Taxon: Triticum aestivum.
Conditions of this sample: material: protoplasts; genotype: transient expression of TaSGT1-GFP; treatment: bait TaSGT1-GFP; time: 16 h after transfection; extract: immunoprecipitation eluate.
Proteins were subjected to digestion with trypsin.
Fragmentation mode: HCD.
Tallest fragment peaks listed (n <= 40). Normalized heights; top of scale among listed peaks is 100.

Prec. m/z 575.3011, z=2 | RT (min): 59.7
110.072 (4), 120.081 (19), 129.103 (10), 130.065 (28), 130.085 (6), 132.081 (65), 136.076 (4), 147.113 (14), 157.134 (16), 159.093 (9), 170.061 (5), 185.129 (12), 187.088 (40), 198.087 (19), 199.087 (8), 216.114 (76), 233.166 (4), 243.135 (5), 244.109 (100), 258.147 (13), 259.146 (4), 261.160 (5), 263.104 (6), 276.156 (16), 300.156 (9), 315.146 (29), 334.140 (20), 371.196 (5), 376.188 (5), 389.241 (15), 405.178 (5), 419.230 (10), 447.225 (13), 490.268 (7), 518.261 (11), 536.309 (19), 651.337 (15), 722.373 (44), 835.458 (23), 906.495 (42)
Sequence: GWAIADFLEK (confidence 99%)
PTMs: none
Molecular formula: C55H80N12O15
Monoisotopic mass: 1148.5866 Da
Share of listed intensity explained: 73%
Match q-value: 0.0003
Marked peaks:
  120.081 imm F
  129.103 y1-H2O
  130.085 y1-NH3
  147.113 y1
  157.134 int AI-CO
  159.093 imm W
  185.129 int AI
  216.114 a2
  233.166 int FL-CO
  243.135 int LE
  244.109 b2
  258.147 y2-H2O
  261.160 int FL
  263.104 int DF
  276.156 y2
  300.156 int IAD
  315.146 b3
  334.140 int ADF
  371.196 int AIAD
  376.188 int DFL
  389.241 y3
  447.225 int IADF
  536.309 y4
  651.337 y5
  722.373 y6
  835.458 y7
  906.495 y8